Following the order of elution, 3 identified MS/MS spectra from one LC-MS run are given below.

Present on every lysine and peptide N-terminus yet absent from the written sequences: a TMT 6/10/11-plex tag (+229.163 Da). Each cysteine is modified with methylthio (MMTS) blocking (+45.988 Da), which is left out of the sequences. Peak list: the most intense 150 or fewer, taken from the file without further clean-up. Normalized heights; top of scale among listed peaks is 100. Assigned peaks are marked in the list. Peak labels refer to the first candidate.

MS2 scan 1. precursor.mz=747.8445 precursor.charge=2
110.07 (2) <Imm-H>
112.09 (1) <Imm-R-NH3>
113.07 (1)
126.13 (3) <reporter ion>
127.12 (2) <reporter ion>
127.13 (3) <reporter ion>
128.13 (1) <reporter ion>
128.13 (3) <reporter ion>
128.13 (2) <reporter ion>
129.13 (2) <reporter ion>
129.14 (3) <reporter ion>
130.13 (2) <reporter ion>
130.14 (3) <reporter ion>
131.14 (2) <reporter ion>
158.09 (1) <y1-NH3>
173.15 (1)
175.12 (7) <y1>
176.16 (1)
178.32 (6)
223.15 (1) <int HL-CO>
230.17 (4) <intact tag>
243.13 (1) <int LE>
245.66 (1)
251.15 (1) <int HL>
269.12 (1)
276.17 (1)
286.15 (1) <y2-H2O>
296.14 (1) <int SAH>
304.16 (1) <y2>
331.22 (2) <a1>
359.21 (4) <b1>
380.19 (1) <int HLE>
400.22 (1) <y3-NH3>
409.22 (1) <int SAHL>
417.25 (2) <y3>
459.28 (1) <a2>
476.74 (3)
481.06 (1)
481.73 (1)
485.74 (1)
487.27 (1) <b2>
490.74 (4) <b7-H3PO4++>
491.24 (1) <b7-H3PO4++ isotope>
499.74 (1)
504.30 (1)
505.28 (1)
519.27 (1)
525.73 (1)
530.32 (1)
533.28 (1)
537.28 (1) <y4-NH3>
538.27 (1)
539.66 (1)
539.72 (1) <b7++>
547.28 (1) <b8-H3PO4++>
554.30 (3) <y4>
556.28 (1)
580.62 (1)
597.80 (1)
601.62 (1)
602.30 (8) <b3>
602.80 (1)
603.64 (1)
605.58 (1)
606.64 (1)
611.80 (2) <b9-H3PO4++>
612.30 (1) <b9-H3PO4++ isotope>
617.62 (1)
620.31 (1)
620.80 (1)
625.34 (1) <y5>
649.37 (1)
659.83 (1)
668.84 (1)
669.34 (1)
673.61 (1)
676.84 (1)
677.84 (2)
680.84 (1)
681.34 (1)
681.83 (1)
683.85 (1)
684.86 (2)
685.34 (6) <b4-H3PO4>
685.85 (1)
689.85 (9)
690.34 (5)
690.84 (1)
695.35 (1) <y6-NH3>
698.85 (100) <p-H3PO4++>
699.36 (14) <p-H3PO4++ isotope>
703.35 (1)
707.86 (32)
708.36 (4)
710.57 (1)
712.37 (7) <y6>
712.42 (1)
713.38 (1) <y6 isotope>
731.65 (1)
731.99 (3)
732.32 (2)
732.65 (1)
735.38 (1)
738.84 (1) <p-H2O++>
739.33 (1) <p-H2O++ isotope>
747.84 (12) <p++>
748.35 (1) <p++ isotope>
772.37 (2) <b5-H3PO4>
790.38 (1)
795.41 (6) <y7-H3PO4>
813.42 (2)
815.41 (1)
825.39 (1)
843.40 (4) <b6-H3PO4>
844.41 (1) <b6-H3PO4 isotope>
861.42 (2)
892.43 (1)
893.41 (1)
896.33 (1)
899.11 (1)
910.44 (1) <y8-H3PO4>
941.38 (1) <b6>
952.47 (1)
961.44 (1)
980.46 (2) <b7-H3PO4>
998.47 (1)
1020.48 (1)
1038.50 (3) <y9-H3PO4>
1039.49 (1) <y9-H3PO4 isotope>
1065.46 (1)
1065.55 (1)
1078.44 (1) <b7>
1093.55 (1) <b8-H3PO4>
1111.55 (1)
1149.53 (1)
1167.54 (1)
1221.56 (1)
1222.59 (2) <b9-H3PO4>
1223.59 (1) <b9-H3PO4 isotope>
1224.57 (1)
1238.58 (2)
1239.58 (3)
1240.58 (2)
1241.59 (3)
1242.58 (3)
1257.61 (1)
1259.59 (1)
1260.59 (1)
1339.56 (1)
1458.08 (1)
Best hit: EQDT[+79.9663]SAHLER (95%)

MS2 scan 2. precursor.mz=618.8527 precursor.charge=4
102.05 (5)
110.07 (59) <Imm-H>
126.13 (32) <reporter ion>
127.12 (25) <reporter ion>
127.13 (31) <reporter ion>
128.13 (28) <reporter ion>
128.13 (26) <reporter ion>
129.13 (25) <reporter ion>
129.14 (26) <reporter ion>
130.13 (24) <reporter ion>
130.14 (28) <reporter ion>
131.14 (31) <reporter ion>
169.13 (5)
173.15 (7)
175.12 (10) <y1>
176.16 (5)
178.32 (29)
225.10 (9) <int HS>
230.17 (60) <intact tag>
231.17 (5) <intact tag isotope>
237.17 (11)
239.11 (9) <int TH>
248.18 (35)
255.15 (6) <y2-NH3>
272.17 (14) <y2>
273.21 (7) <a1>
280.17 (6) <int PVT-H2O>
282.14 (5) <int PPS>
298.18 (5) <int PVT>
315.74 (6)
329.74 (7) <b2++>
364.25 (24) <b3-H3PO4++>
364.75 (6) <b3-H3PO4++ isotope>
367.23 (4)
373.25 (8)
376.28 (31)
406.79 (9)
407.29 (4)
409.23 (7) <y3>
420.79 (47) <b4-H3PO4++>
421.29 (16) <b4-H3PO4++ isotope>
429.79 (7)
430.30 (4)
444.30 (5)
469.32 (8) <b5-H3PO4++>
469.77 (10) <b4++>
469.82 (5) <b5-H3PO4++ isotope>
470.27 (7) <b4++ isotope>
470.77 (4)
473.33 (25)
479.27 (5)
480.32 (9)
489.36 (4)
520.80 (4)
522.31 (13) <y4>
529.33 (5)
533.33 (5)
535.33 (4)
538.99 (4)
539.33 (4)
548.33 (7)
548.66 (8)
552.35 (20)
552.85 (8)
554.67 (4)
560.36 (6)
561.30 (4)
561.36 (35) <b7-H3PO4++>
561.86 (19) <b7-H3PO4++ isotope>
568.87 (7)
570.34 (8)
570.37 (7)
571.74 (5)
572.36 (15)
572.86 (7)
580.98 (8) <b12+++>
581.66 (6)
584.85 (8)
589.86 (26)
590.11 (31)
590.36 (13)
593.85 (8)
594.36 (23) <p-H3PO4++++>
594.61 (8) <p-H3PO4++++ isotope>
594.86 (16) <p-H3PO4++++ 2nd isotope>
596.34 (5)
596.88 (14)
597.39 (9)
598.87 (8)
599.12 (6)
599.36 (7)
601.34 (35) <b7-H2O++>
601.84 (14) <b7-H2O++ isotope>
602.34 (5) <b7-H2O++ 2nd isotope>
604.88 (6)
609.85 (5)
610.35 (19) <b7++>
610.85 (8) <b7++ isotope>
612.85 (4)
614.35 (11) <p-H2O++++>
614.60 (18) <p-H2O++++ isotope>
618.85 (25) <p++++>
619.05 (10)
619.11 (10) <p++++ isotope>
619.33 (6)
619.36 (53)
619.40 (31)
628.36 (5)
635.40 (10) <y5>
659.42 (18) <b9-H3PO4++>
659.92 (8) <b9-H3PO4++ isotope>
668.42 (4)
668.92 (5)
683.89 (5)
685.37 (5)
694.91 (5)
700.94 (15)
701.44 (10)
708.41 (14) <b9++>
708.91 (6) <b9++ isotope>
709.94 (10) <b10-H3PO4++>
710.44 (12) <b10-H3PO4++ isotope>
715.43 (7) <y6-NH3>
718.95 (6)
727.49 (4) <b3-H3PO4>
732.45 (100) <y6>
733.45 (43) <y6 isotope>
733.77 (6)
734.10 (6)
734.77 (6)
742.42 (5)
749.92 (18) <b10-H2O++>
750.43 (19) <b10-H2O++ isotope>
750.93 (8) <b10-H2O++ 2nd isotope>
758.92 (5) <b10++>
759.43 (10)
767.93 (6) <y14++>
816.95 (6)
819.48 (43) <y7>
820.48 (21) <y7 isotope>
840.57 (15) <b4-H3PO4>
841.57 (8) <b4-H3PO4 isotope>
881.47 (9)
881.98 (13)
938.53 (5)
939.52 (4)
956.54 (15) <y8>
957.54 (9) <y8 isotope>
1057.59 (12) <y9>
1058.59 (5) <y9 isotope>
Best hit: AKS[+79.9663]LPPSPVTHSPLLHPR (90%) / AKSLPPS[+79.9663]PVTHSPLLHPR (10%)

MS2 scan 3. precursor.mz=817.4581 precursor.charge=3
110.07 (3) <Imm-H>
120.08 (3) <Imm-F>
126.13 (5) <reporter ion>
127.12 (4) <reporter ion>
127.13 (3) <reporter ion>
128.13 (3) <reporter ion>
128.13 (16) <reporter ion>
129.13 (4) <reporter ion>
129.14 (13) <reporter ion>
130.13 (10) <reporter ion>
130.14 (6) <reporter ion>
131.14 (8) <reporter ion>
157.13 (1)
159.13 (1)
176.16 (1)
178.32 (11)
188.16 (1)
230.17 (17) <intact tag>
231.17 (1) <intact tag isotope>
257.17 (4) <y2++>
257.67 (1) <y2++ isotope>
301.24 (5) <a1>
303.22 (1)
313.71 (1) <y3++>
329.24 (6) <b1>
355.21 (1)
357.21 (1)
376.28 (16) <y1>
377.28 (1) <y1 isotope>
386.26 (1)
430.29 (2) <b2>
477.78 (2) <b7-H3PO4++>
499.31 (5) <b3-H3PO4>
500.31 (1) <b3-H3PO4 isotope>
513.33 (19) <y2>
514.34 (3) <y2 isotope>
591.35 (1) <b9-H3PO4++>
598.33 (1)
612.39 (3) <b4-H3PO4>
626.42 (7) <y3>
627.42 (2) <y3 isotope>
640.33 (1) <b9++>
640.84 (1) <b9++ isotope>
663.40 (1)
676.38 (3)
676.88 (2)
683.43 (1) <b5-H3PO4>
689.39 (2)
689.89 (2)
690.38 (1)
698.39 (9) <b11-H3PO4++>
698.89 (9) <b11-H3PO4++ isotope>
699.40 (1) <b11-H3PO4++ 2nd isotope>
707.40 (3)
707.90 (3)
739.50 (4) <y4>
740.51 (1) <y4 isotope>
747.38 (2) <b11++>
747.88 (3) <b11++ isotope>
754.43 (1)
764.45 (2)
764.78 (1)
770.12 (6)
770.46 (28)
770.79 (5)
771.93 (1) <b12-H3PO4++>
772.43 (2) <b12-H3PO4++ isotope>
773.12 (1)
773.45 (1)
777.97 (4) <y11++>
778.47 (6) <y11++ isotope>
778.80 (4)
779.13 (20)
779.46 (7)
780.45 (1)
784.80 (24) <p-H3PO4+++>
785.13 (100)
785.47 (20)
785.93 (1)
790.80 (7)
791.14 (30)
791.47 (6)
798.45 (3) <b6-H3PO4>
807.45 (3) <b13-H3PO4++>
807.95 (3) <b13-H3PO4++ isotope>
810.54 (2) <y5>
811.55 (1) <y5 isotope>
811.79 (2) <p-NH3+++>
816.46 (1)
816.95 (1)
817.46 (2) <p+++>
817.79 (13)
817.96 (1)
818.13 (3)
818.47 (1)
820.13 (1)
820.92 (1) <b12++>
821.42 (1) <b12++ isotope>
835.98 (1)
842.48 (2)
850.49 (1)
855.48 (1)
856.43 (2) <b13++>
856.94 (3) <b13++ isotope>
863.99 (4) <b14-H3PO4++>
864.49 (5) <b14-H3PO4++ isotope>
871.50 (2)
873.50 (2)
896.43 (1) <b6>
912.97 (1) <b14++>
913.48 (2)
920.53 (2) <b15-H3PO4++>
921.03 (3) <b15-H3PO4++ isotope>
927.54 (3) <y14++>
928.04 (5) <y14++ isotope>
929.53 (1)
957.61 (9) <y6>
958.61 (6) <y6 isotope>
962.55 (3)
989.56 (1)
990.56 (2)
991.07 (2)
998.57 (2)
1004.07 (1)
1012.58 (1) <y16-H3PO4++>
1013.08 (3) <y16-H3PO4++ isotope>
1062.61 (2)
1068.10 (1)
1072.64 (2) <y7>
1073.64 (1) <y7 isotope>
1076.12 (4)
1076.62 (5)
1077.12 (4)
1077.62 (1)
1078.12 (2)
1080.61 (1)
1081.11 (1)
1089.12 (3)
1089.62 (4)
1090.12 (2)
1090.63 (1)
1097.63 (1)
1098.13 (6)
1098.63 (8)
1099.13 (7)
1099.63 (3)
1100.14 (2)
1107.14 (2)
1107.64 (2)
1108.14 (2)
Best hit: VTS[+79.9663]IADRLNVDFALIHK (98%)

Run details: Sample: Mus musculus. Conditions of this sample: strain: C57BL/6J; material: quadriceps muscle; extract: TiO2 phosphopeptide enrichment (acetyl-lysine flow-through); sex: male; mixed groups: young, aged, aged + Corylin, pooled reference. Proteolysis was carried out with trypsin. The mass spectrometer was Orbitrap Fusion Lumos.